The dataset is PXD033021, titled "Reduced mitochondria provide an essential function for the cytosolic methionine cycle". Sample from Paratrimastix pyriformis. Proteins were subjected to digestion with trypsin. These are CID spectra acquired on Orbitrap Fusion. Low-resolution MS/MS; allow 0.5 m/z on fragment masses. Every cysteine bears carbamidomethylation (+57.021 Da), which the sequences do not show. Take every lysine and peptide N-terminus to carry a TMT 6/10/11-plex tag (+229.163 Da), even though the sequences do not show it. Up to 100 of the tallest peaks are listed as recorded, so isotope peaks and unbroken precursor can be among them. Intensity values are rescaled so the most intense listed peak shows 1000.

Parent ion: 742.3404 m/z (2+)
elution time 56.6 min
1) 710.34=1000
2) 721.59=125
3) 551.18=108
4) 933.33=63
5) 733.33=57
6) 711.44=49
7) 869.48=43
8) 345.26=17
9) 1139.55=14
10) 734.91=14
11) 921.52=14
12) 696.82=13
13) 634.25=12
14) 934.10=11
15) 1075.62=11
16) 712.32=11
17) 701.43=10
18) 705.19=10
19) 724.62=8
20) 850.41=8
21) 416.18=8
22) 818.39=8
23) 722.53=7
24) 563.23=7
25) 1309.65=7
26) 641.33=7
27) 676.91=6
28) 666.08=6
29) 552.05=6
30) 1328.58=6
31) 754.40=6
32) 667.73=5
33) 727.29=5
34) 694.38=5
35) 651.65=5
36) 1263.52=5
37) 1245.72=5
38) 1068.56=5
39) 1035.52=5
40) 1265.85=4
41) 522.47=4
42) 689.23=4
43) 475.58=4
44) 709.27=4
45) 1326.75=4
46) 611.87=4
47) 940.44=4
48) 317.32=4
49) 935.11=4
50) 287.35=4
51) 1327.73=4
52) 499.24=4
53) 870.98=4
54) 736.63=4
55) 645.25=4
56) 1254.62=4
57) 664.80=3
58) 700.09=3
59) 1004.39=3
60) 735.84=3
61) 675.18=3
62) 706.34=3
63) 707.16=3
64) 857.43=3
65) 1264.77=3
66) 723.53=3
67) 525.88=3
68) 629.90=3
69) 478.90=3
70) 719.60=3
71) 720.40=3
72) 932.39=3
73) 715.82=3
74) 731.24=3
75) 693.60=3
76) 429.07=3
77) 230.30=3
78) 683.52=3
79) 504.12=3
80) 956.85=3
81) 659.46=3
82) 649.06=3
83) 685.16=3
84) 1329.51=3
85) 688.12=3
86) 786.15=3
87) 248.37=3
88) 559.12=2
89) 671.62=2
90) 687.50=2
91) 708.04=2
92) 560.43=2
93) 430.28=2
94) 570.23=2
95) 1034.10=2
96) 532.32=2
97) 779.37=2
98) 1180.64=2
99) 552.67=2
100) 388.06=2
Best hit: DAM[+15.9949]AALDSCER, probability 90%
Molecular formula: C55[13C]4H99N16[15N]O23S2; Calculated monoisotopic mass: 1482.6646 Da; Intensity explained: 12%; Backbone bonds with an ion: 1 of 10; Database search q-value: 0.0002; From protein: Succinate-semialdehyde dehydrogenase, mitochondrial (PAPYR_4398, A0ABQ8UMG2); Taxon: Paratrimastix pyriformis; Neutral mass: 1482.666 Da; Order not shown by the fragments: D1-D7, S8-R11
Matched peaks: 551.18 = y4 | 933.33 = b7 | 733.33 = precursor-18^2 | 552.05 = y4 iso1